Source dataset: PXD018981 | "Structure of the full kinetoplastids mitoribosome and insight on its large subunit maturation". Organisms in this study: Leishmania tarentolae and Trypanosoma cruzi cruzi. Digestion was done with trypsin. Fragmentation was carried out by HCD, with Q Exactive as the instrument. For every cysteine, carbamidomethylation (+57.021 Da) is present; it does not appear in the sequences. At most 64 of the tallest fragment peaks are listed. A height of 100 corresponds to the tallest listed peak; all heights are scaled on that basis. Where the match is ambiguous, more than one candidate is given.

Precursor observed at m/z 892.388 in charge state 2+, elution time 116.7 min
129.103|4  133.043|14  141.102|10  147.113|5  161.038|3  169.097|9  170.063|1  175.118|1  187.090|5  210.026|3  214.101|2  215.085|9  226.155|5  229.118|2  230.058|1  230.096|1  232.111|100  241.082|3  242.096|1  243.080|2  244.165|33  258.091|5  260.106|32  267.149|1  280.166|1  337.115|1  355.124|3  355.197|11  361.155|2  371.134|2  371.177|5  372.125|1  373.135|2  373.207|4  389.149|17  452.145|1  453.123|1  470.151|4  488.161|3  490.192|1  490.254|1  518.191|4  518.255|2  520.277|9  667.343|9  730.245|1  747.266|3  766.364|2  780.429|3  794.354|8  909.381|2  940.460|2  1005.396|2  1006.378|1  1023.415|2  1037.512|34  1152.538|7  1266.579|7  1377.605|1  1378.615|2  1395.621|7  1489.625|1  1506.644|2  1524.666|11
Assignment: CVEENDPCLFFEPK
Probability: 99%
Modifications: only the fixed ones; Calculated mass: 1782.7593 Da; Intensity explained: 83%; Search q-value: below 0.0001
What each peak is:
147.113	y1
244.165	y2
373.207	y3
520.277	y4
667.343	y5
780.429	y6
940.460	y7
1037.512	y8
1152.538	y9
1266.579	y10
1395.621	y11
1524.666	y12
260.106	b2
389.149	b3
518.191	b4
747.266	b6
129.103	y1-18
226.155	y2-18
355.197	y3-18
1377.605	y11-18
1506.644	y12-18
242.096	b2-18
371.134	b3-18
133.043	a1
232.111	a2
361.155	a3
229.118	internal VE
230.096	internal PC-28
258.091	internal PC
355.124	internal EEN-18
371.177	internal PCL
373.135	internal EEN
488.161	internal EEND
794.354	internal PCLFFE
1378.615	y11-18 isotope